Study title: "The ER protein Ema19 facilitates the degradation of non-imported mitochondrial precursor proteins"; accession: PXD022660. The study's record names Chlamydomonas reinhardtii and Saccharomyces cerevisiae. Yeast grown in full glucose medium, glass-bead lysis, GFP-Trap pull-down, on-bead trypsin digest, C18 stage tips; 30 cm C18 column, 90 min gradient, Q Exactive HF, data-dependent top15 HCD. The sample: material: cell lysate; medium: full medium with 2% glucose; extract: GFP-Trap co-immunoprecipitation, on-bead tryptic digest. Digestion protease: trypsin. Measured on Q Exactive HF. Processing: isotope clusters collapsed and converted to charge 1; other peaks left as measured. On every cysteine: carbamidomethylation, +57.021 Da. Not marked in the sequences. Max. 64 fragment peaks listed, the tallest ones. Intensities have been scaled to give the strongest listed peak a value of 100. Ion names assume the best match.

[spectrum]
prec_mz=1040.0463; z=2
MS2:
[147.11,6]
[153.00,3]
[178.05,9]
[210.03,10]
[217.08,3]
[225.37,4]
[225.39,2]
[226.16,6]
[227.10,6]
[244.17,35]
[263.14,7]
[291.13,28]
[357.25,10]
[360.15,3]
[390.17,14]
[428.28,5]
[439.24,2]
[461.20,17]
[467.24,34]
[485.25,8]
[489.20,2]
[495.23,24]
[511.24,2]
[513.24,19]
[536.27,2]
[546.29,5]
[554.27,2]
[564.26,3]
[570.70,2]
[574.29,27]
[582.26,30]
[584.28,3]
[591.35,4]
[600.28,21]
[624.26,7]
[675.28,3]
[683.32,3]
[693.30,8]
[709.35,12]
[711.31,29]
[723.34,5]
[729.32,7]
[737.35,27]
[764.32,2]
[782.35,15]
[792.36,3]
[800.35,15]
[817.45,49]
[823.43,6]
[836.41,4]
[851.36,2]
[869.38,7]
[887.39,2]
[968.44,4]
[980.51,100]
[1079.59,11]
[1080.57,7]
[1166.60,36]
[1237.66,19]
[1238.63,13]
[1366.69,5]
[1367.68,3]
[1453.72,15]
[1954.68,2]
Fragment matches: y1 147.11, y2 244.17, y3 357.25, y4 428.28, y5 591.35, y7 817.45, y8 980.51, y9 1079.59, y10 1166.60, y11 1237.66, y12 1366.69, y13 1453.72, y2-H2O 226.16, YPE internal 390.17, PEYA internal 461.20, PEYAL internal 574.29
First choice: AAVRDLSEASVYPEYALPK
Match probability: 90%
Not ruled out: none found
Modified residues: none | Formula: C94H147N23O30 | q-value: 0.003 | Order not shown by the fragments: A1-L6, P13-E14